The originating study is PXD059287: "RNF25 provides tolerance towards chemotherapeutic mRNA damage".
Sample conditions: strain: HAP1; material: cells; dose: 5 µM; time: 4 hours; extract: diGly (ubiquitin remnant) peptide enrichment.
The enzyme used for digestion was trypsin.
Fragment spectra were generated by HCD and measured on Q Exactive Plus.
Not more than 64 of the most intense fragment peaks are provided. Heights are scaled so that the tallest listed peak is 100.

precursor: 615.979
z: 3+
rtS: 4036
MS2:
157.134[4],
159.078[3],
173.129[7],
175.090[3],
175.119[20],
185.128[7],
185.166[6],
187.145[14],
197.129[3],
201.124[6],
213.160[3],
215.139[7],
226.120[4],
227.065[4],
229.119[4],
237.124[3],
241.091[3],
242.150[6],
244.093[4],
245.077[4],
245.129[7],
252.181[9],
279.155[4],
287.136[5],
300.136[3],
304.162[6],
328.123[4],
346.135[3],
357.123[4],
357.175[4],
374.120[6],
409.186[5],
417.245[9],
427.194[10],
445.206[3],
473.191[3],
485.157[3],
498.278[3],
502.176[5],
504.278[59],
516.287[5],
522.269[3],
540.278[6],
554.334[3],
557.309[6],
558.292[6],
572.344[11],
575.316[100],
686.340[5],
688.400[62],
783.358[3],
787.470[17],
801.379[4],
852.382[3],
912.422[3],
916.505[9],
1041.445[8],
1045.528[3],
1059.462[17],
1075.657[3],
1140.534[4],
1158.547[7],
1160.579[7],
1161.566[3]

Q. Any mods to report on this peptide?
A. No, none.

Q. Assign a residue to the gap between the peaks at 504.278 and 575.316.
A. For a gap of 71.038, the match is alanine (A), with residue mass 71.037.

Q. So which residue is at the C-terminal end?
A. Arginine (R).

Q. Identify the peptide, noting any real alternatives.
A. GGSGSVLQDEEVLASLER 0.99

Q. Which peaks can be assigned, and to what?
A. 175.12 y1 +R, 304.16 y2 +E, 417.25 y3 +L, 504.28 y4 +S, 575.32 y5 +A, 688.40 y6 +L, 787.47 y7 +V, 916.51 y8 +E, 1160.58 y10 +DE, 346.14 b5, 445.21 b6 +V, 558.29 b7 +L, 686.34 b8 +Q, 801.38 b9 +D, 1059.46 b11 +EE, 287.14 y2-NH3, 557.31 y5-H2O, 279.16 y5-H2O^2+, 241.09 b4-H2O, 328.12 b5-H2O, 427.19 b6-H2O, 540.28 b7-H2O, 783.36 b9-H2O, 1041.45 b11-H2O, 1140.53 b12-H2O, 157.13 int LA-CO, 159.08 int AS, 173.13 int SL-CO, 185.13 int LA, 185.17 int VL-CO, 201.12 int SL, 213.16 int VL, 227.07 int DE-H2O, 229.12 int EV, 242.15 int LQ, 244.09 int QD, 245.08 int DE, 357.18 int LQD, 374.12 int DEE, 473.19 int DEEV, 502.18 int QDEE

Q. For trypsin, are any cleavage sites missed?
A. Zero.

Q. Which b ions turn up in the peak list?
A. b5, b6, b7, b8, b9 and b11.

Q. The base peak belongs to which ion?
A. The peak at m/z 575.316 is y5: the last 5 residues (ASLER), charge 1+.